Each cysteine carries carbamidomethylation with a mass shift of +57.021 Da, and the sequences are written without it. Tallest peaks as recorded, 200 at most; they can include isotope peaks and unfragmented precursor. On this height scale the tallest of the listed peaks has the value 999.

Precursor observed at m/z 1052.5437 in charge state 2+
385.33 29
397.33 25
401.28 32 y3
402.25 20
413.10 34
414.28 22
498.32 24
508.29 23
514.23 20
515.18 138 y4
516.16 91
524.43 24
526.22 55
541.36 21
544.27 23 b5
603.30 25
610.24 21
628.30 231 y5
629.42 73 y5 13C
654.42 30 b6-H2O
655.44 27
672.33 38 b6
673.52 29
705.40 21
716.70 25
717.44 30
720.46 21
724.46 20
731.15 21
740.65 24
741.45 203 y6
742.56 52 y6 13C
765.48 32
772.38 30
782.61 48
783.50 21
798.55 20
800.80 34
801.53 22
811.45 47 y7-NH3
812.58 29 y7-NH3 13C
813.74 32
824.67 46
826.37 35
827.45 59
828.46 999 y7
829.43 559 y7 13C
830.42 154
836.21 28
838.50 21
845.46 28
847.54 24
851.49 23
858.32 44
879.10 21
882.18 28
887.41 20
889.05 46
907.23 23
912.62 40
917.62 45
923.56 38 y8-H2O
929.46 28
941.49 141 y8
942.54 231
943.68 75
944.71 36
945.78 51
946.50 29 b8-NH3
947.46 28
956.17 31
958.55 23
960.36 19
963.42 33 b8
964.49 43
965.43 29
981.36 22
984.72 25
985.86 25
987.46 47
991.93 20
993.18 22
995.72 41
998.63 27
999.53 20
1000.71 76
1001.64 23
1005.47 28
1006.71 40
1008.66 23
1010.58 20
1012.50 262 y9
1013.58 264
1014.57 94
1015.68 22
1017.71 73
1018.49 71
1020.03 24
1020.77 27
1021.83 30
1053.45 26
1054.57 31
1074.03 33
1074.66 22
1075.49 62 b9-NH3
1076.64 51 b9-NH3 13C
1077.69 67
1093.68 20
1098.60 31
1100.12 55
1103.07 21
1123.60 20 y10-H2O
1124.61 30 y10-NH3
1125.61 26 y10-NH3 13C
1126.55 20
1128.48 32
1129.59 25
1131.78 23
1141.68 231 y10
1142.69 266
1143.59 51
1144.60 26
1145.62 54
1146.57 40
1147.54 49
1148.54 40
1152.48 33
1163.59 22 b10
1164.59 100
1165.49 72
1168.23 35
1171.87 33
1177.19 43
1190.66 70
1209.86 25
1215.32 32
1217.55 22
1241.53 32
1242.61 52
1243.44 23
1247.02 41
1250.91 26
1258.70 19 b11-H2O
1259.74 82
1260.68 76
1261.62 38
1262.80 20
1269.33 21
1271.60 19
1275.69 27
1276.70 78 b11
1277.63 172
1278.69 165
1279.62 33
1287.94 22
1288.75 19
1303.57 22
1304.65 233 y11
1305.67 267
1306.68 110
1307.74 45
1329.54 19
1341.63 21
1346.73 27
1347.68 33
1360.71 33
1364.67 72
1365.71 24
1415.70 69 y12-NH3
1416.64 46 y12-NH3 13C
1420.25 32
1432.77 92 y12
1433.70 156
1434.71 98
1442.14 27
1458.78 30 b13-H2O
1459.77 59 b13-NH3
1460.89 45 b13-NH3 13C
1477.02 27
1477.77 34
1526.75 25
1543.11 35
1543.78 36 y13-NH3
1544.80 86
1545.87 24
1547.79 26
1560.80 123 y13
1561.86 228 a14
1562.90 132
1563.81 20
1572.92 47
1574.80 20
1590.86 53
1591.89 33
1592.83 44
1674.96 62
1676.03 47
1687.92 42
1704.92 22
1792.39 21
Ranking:
1. TESLIQQYEAISLLNSER(+10.01) (firm)
Modifications: a heavy SILAC label on R18; Elemental formula: C84[13C]6H148N20[15N]4O33; Calculated mass: 2103.0723 Da; Error: +0.2 ppm; Intensity explained: 38%; Source protein: Microtubule-actin cross-linking factor 1, isoforms 6/7 (MACF1, O94854); Residues: 1881-1898; Species: Homo sapiens; Observed mass: 2103.073 Da

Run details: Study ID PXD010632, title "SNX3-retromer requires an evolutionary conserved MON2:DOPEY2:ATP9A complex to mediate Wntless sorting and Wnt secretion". The material is from Homo sapiens. Sample details: strain: RPE-1; material: cell lysate; extract: GFP nanotrap immunoprecipitation; silac channels: GFP (light), GFP-SNX3 (medium), GFP-SNX12 (heavy). Enzyme: trypsin. For these measurements the instrument was LTQ Orbitrap Velos and fragmentation was done by CID. Fragments were measured at unit resolution, so match them within 0.5 m/z.